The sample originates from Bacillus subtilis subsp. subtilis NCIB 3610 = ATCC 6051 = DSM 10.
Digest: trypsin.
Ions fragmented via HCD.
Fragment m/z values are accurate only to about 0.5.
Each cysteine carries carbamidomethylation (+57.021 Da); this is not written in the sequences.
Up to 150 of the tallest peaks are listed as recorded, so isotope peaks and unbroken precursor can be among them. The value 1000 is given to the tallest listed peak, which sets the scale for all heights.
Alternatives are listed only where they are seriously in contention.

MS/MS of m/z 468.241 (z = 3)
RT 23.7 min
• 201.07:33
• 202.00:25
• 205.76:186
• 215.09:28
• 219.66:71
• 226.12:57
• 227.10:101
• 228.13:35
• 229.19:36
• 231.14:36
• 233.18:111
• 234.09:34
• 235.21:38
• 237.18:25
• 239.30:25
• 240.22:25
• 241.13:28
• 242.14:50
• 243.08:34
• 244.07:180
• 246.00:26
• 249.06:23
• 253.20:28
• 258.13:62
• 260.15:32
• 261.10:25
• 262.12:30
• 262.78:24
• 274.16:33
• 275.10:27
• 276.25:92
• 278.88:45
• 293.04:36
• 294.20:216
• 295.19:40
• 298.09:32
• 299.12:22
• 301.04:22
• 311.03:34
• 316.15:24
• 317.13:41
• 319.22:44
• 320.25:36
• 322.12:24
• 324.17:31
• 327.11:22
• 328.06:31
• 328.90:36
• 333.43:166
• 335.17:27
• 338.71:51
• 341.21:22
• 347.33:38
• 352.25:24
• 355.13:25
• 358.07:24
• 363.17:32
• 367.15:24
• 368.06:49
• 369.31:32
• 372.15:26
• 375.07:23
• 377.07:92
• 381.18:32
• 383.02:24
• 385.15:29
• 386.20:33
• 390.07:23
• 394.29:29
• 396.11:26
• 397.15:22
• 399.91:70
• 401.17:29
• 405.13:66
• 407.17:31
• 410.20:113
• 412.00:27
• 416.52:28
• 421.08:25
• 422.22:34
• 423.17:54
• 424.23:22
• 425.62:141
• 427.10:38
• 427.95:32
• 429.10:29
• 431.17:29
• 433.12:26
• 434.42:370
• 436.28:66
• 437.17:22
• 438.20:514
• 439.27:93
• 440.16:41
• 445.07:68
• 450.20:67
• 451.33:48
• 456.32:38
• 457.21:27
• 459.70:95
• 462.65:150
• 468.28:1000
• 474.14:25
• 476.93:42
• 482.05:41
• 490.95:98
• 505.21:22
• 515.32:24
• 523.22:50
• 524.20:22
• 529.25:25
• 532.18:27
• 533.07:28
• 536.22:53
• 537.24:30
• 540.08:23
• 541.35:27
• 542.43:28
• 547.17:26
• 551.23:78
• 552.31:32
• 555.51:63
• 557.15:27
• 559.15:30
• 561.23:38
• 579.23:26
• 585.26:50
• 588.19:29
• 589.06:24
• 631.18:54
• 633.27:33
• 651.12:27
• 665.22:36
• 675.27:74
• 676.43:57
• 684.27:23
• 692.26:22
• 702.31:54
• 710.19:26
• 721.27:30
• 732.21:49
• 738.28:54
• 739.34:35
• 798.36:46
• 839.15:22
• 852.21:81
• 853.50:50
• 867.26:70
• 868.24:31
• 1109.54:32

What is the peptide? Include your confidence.
SRGHINSDLEFK (confident, 99%)

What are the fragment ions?
219.66 = b4(2+); 226.12 = b2-18; 227.10 = b2-17; 244.07 = b2; 276.25 = b5(2+) or y2-18; 294.20 = y2; 301.04 = b3; 333.43 = b6(2+); 377.07 = b7(2+); 405.13 = y3-18; 410.20 = a4; 423.17 = y3; 425.62 = b8-17(2+) or b8-18(2+); 434.42 = b8(2+); 438.20 = b4; 439.27 = b4 13C; 490.95 = b9(2+); 523.22 = a5; 536.22 = y4; 551.23 = b5; 552.31 = b5 13C; 555.51 = b10(2+); 665.22 = b6; 738.28 = y6; 852.21 = y7; 867.26 = b8; 868.24 = b8 13C; 1109.54 = b10

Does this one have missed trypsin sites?
Missed cleavage count: 1; located after R2.